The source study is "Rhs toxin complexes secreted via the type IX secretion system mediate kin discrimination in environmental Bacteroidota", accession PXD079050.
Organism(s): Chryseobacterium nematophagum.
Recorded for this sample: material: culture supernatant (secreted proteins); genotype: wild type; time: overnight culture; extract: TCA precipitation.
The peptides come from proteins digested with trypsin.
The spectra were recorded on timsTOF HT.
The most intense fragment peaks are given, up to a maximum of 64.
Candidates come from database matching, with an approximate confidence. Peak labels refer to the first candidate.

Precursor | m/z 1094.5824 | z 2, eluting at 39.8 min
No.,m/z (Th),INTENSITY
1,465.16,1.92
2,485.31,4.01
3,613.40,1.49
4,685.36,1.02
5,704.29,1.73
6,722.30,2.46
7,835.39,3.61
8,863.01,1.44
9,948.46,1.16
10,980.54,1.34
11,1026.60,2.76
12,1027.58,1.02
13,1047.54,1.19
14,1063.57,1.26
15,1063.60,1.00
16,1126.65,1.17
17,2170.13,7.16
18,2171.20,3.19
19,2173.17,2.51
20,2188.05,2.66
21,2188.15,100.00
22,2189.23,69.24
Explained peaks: 485.31 (y4) | 613.40 (y5 +K) | 1026.60 (y9) | 465.16 (b4) | 722.30 (b6 +KE) | 835.39 (b7 +I) | 948.46 (b8 +L) | 1047.54 (b9 +V) | 704.29 (b6-H2O) | 2188.15 (precursor)
Candidates, best first: {"DFSDKEILVDGENIKPQIK": 0.90}
Modifications: none | Molecular formula: C97H158N24O33 | Theoretical neutral mass: 2187.1423 Da | Error: +3.6 ppm | From protein: Glucose-6-phosphate isomerase (pgi, A0A3M7LCY7) | Position in protein: 102-120 | Measured neutral mass: 2187.150 Da | Order not fixed by the main ion series: D1-D4, K5-E6, G11-I14, P16-K19